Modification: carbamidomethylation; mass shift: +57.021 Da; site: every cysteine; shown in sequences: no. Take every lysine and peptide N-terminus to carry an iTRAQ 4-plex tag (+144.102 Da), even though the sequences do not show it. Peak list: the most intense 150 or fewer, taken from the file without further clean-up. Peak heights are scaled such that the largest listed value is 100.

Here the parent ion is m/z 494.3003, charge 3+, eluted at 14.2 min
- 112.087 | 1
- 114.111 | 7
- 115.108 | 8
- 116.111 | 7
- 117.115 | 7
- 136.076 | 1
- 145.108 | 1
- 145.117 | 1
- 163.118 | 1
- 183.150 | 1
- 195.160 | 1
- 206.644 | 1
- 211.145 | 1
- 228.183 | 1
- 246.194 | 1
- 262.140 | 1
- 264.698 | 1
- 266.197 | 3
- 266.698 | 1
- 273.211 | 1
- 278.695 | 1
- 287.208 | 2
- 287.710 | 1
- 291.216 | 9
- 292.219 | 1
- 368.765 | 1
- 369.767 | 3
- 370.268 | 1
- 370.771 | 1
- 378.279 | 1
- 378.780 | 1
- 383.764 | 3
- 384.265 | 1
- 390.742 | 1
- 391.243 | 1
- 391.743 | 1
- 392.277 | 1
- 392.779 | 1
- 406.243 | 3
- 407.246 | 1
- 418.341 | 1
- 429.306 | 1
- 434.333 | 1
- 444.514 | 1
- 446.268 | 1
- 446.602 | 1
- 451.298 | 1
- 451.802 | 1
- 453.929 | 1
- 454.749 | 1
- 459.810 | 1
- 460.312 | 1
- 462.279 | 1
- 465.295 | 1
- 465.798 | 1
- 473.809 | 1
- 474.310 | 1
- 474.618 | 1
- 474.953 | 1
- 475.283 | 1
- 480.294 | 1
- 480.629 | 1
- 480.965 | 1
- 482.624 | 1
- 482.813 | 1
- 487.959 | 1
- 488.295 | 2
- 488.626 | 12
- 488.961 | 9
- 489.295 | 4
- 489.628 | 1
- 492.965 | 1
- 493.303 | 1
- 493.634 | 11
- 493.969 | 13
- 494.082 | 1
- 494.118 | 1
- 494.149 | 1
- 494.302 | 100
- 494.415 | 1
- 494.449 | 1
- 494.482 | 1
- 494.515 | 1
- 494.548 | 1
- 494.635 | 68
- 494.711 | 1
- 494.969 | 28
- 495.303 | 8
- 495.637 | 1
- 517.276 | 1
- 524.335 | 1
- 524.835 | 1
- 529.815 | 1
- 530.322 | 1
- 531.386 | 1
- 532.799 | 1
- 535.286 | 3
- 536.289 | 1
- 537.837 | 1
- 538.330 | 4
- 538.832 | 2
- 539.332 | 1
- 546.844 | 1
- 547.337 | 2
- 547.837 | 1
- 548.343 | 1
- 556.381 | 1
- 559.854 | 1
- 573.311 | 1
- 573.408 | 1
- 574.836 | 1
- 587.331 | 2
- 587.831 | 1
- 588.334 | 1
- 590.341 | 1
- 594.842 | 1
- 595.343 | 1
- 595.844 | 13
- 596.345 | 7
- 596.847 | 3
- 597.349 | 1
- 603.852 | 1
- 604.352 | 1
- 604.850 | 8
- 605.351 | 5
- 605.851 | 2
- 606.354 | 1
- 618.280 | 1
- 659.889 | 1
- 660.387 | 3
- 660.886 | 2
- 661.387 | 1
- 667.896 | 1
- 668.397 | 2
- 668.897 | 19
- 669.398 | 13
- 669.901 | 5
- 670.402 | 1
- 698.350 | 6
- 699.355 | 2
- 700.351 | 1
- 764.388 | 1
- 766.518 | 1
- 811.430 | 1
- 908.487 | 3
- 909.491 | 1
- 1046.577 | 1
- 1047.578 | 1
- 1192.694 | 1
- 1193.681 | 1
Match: KRPIYEDK - 99%
Modifications: only the fixed ones
Theoretical neutral mass: 1479.8775 Da
Explained intensity: 50%
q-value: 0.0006
From protein: Eukaryotic translation initiation factor 5B (EIF5B, O60841)
Location: 442-449
Measured neutral mass: 1479.879 Da
Residues the ladder does not order: none
Annotation: 112.087 Imm-R-NH3, 114.111 reporter ion, 115.108 reporter ion, 116.111 reporter ion, 117.115 reporter ion, 136.076 Imm-Y, 145.108 tag ion, 183.150 int PI-CO, 211.145 int PI, 278.695 b2-NH3²⁺, 287.208 b2²⁺, 287.710 b2²⁺ M+1, 291.216 y1, 292.219 y1 M+1, 383.764 b4-NH3²⁺, 384.265 b4-NH3²⁺ M+1, 392.277 b4²⁺, 392.779 b4²⁺ M+1, 406.243 y2, 407.246 y2 M+1, 454.749 y6²⁺, 465.295 b5-NH3²⁺, 465.798 b5-NH3²⁺ M+1, 473.809 b5²⁺, 474.310 b5²⁺ M+1, 488.295 precursor-H2O³⁺, 488.626 precursor-NH3³⁺, 488.961 precursor-NH3³⁺ M+1, 489.295 precursor-NH3³⁺ M+2, 489.628 precursor-NH3³⁺ M+3, 494.302 precursor³⁺, 517.276 y3-H2O, 529.815 b6-NH3²⁺, 530.322 b6-NH3²⁺ M+1, 532.799 y7²⁺, 535.286 y3, 536.289 y3 M+1, 538.330 b6²⁺, 538.832 b6²⁺ M+1, 539.332 b6²⁺ M+2, 556.381 b2-NH3, 573.408 b2, 587.331 b7-NH3²⁺, 587.831 b7-NH3²⁺ M+1, 588.334 b7-NH3²⁺ M+2, 595.844 b7²⁺, 596.345 b7²⁺ M+1, 596.847 b7²⁺ M+2, 597.349 b7²⁺ M+3, 618.280 int PIYED, 698.350 y4, 699.355 y4 M+1, 700.351 y4 M+2, 766.518 b4-NH3, 811.430 y5, 908.487 y6, 909.491 y6 M+1, 1046.577 y7-H2O, 1047.578 y7-H2O M+1

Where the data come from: The biological material was derived from Homo sapiens. Sample conditions: strain: HCT116; material: cells; health: colorectal cancer; itraq mix: metastatic clone (116, 117) vs non-metastatic parent clone (114, 115). Digestion was done with trypsin. MS instrument: LTQ Orbitrap Velos.